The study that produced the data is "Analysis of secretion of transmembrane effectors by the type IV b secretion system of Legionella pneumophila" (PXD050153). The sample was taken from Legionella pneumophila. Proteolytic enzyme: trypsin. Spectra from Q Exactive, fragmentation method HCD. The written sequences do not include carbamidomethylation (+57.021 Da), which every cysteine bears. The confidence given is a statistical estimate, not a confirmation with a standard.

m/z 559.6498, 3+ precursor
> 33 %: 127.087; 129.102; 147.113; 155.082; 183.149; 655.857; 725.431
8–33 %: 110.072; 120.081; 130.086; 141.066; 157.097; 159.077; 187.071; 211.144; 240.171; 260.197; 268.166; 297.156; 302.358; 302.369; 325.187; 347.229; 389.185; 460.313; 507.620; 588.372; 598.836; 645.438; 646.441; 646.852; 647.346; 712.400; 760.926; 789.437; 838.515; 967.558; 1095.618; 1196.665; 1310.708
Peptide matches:
1. VGPINTQELHQLSIK: firm
Modifications: none
Elemental formula: C74H125N21O23
Precursor mass error: +1.1 ppm
Backbone bonds with an ion: 14 of 14
Protein: Outer membrane beta-barrel protein (JBJ86_02020, A0AAN5PDM5)
Location: 102-116
Order not fixed by the main ion series: none
Annotated peaks:
183.149: int PI-CO
655.857: y11²⁺
155.082: int GP
147.113: y1
129.102: a2
127.087: int GP-CO
725.431: y6
347.229: y3
157.097: b2
507.620: y13³⁺
789.437: y14²⁺
211.144: int PI
712.400: y12²⁺
588.372: y5
130.086: y1-NH3
967.558: y8
838.515: y7
647.346: y11-NH3²⁺
460.313: y4
598.836: y10²⁺
1095.618: y9
260.197: y2
646.852: y11-H2O²⁺
325.187: int PIN
1196.665: y10
110.072: imm H
268.166: int GPI
1310.708: y11
760.926: y13²⁺